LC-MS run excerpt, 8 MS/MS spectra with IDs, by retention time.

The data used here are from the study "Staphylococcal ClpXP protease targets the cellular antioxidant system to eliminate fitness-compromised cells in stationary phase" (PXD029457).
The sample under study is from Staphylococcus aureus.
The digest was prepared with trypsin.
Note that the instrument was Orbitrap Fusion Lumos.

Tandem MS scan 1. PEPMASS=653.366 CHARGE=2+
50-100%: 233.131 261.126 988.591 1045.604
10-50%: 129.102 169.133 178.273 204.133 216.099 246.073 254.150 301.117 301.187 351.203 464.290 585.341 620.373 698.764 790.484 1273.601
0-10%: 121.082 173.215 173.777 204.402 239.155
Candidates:
1. M(+15.99)LGPTGIGVLFGK (confidence 99%)
Theoretical neutral mass: 1304.7162 Da | Source protein: Probable cysteine desulfurase (csd, P63518) | Location: 230-242 | Stretches of unproven order: M1-L2, P4-T5, G6-I7, G8-V9, G12-K13
Assigned peaks: 204.133 -> y(2) +GK | 351.203 -> y(3) +F | 464.290 -> y(4) +L | 620.373 -> y(6) +GV | 790.484 -> y(8) +GI | 988.591 -> y(10) +PT | 1045.604 -> y(11) +G | 261.126 -> b(2) +M(+15.99)L | 129.102 -> y(1)-H2O | 254.150 -> b(3)-CH4SO | 233.131 -> a(2)

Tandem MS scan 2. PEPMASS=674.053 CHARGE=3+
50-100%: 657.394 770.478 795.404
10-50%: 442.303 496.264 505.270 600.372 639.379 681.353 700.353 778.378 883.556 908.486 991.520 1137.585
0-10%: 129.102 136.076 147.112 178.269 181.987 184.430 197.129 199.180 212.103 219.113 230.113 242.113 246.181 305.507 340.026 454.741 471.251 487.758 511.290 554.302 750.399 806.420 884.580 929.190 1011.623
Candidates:
1. (+42.01)-AQKPVDNITQIIGGTPVVK (confidence 99%)
Theoretical neutral mass: 2019.1364 Da | Source protein: Cysteine synthase (cysK, P63870) | Location: 2-20 | Stretches of unproven order: A1-Q2, K3-D6, G14-T15, P16-V17
Assigned peaks: 147.112 -> y(1) +K | 246.181 -> y(2) +V | 442.303 -> y(4) +PV | 600.372 -> y(6) +GT | 657.394 -> y(7) +G | 770.478 -> y(8) +I | 883.556 -> y(9) +I | 1011.623 -> y(10) +Q | 242.113 -> b(2) +(+42.01)-AQ | 681.353 -> b(6) | 795.404 -> b(7) +N | 908.486 -> b(8) +I | 454.741 -> b(8)²⁺ | 505.270 -> b(9)²⁺ +T | 1137.585 -> b(10) +Q | 129.102 -> y(1)-H2O | 639.379 -> y(7)-H2O | 778.378 -> b(7)-NH3 | 991.520 -> b(9)-H2O | 496.264 -> b(9)-H2O²⁺ | 197.129 -> PV internal | 212.103 -> TQ-H2O internal | 230.113 -> TQ internal

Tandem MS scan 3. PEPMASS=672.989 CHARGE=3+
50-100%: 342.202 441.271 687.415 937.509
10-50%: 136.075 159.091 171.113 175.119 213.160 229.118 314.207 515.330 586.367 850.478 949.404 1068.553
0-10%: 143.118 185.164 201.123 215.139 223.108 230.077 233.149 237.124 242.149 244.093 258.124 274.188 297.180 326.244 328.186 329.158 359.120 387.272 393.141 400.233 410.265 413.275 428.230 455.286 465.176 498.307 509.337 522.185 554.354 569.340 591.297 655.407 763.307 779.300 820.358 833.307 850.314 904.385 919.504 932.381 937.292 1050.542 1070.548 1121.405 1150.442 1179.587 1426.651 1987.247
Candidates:
1. VAAWYDNEMSYTAQLVR (confidence 99%)
Theoretical neutral mass: 2015.9411 Da | Stretches of unproven order: V1-A2, D6-N7
Assigned peaks: 175.119 -> y(1) +R | 274.188 -> y(2) +V | 387.272 -> y(3) +L | 515.330 -> y(4) +Q | 586.367 -> y(5) +A | 687.415 -> y(6) +T | 850.478 -> y(7) +Y | 937.509 -> y(8) +S | 1068.553 -> y(9) +M | 1426.651 -> y(12) +DNE | 171.113 -> b(2) +VA | 242.149 -> b(3) +A | 428.230 -> b(4) +W | 591.297 -> b(5) +Y | 820.358 -> b(7) +DN | 949.404 -> b(8) +E | 498.307 -> y(4)-NH3 | 569.340 -> y(5)-NH3 | 919.504 -> y(8)-H2O | 1050.542 -> y(9)-H2O | 1179.587 -> y(10)-H2O | 932.381 -> b(8)-NH3 | 1150.442 -> b(10)-NH3 | 143.118 -> a(2) | 400.233 -> a(4) | 185.164 -> LV-CO internal | 213.160 -> LV internal | 230.077 -> DN internal | 244.093 -> NE internal | 258.124 -> AW internal | 329.158 -> AAW internal | 359.120 -> DNE internal | 393.141 -> YDN internal | 465.176 -> WYD internal | 522.185 -> YDNE internal | 136.075 -> immonium Y | 159.091 -> immonium W

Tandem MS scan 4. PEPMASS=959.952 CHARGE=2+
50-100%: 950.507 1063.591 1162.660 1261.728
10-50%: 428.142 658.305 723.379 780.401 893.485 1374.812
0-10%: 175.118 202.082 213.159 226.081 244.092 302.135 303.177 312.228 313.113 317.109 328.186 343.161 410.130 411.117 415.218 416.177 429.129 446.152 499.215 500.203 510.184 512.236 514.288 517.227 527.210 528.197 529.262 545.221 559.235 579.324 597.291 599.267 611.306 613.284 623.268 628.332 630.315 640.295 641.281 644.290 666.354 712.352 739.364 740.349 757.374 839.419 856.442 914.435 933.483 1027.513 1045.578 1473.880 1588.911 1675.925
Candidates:
1. INDC(+57.02)FELLSMVTYADK (confidence 90%)
Theoretical neutral mass: 1917.8852 Da | Stretches of unproven order: I1-D3, C4-L7, S9-V11, T12-K16
Assigned peaks: 597.291 -> y(5) | 914.435 -> y(8) +SMV | 1027.513 -> y(9) +L | 343.161 -> b(3) +IND
Likely co-fragmented peptide: ENSDVLVVIGIGGSYLGAR, 2+, precursor 960.02. Ions: 175.118 -> y(1) | 244.092 -> b(2) | 303.177 -> y(3) | 446.152 -> b(4) | 545.221 -> b(5) | 579.324 -> y(5) | 658.305 -> b(6) | 666.354 -> y(6) | 723.379 -> y(7) | 757.374 -> b(7) | 780.401 -> y(8) | 856.442 -> b(8) | 893.485 -> y(9) | 950.507 -> y(10) | 1063.591 -> y(11) | 1162.660 -> y(12) | 1261.728 -> y(13) | 1374.812 -> y(14) | 1473.880 -> y(15) | 1588.911 -> y(16)

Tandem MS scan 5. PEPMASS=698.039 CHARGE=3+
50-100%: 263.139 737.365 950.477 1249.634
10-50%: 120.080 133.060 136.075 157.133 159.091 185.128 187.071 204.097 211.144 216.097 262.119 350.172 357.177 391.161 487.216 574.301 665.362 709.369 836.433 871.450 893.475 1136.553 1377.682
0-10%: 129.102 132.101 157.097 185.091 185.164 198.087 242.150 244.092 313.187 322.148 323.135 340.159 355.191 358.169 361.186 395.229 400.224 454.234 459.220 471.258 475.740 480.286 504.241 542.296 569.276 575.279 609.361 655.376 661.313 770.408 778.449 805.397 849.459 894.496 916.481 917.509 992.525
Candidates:
1. SSPLLIGDSVMVDIGNVFTK (confidence 90%)
Theoretical neutral mass: 2091.0922 Da | Source protein: O-acetyltransferase OatA (oatA, Q99R71) | Location: 445-464 | Stretches of unproven order: S1-V12, G15-V17, F18-K20
Assigned peaks: 395.229 -> y(3) +FTK | 665.362 -> y(6) +GNV | 778.449 -> y(7) +I | 893.475 -> y(8) +D | 129.102 -> y(1)-H2O | 480.286 -> b(5)-H2O | 120.080 -> immonium F

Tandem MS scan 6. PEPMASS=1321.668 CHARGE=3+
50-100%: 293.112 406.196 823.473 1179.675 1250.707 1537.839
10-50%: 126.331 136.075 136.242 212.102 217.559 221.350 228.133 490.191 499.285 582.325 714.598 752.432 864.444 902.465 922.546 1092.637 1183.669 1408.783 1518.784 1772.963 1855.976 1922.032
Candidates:
1. YELISQPNIQFAGQMTGVEGYVESAASGLVAGINLAHK (confidence 90%)
Theoretical neutral mass: 3961.9884 Da | Source protein: Methylenetetrahydrofolate--tRNA-(uracil-5-)-methyltransferase TrmFO (trmFO, P64234) | Location: 325-362 | Stretches of unproven order: Y1-E2, I4-V22, S24-A25, G28-L29, G32-I33, N34-K38
Assigned peaks: 582.325 -> y(5) | 752.432 -> y(7) +GI | 823.473 -> y(8) +A | 922.546 -> y(9) +V | 1092.637 -> y(11) +GL | 1179.675 -> y(12) +S | 1250.707 -> y(13) +A | 1408.783 -> y(15) +SA | 1537.839 -> y(16) +E | 293.112 -> b(2) +YE | 406.196 -> b(3) +L | 212.102 -> PN internal | 228.133 -> NI internal | 136.075 -> immonium Y

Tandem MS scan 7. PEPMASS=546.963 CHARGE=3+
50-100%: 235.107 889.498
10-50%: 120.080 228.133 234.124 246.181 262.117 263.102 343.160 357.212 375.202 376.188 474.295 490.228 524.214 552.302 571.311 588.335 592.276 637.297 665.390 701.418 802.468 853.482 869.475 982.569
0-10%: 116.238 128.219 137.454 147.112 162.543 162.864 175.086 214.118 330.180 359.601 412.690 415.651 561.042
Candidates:
1. DFINFLSTLNVEVK (confidence 99%)
Theoretical neutral mass: 1637.8665 Da | Stretches of unproven order: D1-F2, V11-E12
Assigned peaks: 147.112 -> y(1) +K | 246.181 -> y(2) +V | 474.295 -> y(4) +VE | 588.335 -> y(5) +N | 701.418 -> y(6) +L | 802.468 -> y(7) +T | 889.498 -> y(8) +S | 263.102 -> b(2) +DF | 376.188 -> b(3) +I | 490.228 -> b(4) +N | 637.297 -> b(5) +F | 357.212 -> y(3)-H2O | 571.311 -> y(5)-NH3 | 235.107 -> a(2) | 214.118 -> NV internal | 228.133 -> IN internal | 234.124 -> NF-CO internal | 262.117 -> NF internal | 343.160 -> NVE internal | 375.202 -> FIN internal | 120.080 -> immonium F

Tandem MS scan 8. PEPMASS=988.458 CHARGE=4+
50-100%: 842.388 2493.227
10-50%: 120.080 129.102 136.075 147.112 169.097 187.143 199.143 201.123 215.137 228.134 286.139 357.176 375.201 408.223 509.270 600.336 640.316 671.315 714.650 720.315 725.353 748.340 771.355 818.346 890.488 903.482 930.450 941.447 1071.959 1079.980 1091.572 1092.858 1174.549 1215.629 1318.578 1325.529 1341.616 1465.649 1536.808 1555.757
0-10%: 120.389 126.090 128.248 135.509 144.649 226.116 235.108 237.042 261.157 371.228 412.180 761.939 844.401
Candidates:
1. TLPAFSVQYHPEANPGPSDSNYLFDDFVAMMTNFK (confidence 90%)
Theoretical neutral mass: 3949.7968 Da | Source protein: Carbamoyl phosphate synthase small chain (carA, P63729) | Location: 324-358 | Stretches of unproven order: T1-L2, P3-N14, P15-L23, D25-F27, N33-F34
Assigned peaks: 147.112 -> y(1) +K | 408.223 -> y(3) +NF | 509.270 -> y(4) +T | 640.316 -> y(5) +M | 771.355 -> y(6) +M | 842.388 -> y(7) +A | 941.447 -> y(8) +V | 1318.578 -> y(11) +DDF | 1465.649 -> y(12) +F | 215.137 -> b(2) +TL | 1555.757 -> b(14) | 129.102 -> y(1)-H2O | 187.143 -> a(2) | 412.180 -> PEAN internal | 120.080 -> immonium F | 136.075 -> immonium Y